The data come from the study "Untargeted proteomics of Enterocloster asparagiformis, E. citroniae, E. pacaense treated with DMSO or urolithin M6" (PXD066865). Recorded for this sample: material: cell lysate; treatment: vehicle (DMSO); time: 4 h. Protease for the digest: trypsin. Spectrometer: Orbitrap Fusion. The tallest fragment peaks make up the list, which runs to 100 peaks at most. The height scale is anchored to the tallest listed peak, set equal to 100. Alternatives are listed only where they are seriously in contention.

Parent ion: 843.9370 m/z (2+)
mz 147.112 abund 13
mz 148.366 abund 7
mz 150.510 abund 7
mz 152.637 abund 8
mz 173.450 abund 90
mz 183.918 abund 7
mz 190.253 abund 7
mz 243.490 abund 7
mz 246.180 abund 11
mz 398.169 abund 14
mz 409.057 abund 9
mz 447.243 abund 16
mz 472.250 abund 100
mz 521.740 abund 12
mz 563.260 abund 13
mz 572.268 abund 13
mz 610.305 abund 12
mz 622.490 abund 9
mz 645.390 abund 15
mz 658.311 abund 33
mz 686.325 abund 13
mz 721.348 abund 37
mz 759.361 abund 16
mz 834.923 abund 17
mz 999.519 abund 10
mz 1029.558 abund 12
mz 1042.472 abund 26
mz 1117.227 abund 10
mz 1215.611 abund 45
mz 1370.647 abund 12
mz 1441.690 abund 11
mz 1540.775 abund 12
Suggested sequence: VRTN(+0.98)ADTPADTLNAVK (99%)
Molecular formula: C70H119N21O27 | Calculated monoisotopic mass: 1685.8584 Da | Error: +0.6 ppm | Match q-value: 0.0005
Fragment matches:
mz,ion
147.112,y1 +K
246.180,y2 +V
645.390,y6
1029.558,y10
1215.611,y12 +AD
472.250,b4
658.311,b6 +AD
759.361,b7 +T
1042.472,b10 +PAD
521.740,b10(2+)
572.268,b11(2+) +T
1370.647,b13 +LN
1441.690,b14 +A
721.348,b14(2+)
1540.775,b15 +V
563.260,b11-H2O(2+)
834.923,p-H2O(2+)